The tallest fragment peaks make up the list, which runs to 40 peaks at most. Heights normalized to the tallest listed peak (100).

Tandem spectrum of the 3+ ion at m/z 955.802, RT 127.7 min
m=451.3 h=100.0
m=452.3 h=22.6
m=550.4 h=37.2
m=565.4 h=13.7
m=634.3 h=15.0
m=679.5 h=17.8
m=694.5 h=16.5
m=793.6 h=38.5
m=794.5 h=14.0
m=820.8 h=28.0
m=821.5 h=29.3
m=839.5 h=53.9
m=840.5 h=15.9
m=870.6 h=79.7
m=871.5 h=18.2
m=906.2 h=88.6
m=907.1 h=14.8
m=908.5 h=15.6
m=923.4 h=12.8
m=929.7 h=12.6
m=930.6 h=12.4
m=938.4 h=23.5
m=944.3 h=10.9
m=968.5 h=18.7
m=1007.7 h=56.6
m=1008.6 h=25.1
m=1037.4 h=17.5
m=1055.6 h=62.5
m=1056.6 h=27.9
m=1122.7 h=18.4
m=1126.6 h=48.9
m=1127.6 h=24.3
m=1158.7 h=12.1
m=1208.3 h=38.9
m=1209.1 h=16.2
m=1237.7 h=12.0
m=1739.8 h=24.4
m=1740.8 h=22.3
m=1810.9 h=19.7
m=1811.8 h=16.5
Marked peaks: 451.3 (y1 +K[TMTpro]), 550.4 (y2 +V), 679.5 (y3 +E), 839.5 (y4 +C[Carbamidomethyl]), 968.5 (y5 +E), 1055.6 (y6 +S), 1126.6 (y7 +A), 929.7 (y13++), 1037.4 (y15++ +DV), 565.4 (b2 +[TMTpro]-FL), 694.5 (b3 +E), 793.6 (b4 +V), 908.5 (b5 +D), 1007.7 (b6 +V), 1122.7 (b7 +D), 1237.7 (b8 +D), 820.8 (b11++ +C[Carbamidomethyl]QD), 1739.8 (b12 +V), 870.6 (b12++), 1810.9 (b13 +A), 906.2 (b13++), 1158.7 (b17++), 1208.3 (b18++ +V), 794.5 (b4 isotope), 840.5 (y4 isotope), 1008.6 (b6 isotope), 1056.6 (y6 isotope), 1127.6 (y7 isotope), 1740.8 (b12 isotope), 1811.8 (b13 isotope)
ID: [TMTpro]-FLEVDVDDC[Carbamidomethyl]QDVASEC[Carbamidomethyl]EVK[TMTpro]
Posterior probability: 99%
Mods: a TMTpro tag on the N-terminus, carbamidomethylation on C9, carbamidomethylation on C16 and a TMTpro tag on K19
Calculated monoisotopic mass: 2864.3705 Da
Explained intensity: 85%
Bond coverage: 15 of 18
From protein: Thioredoxin (TXN, P10599)
Location: 54-72
Observed mass: 2864.384 Da
Peptide ends: one end was not made by the enzyme
Order taken from the database: F1-L2, C9-D11

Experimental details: Sampled organism(s): Homo sapiens. Recorded for this sample: strain: HEK293A; material: cells; extract: streptavidin pulldown of biotinylated proteins; multiplexed conditions: Galphaq(Q209L)-TurboID, Galphaq(wild type)-TurboID, TurboID-CaaX control. Proteins were digested with trypsin. Acquisition: CID on Orbitrap Fusion. The fragment scans are low resolution (about ±0.5 m/z).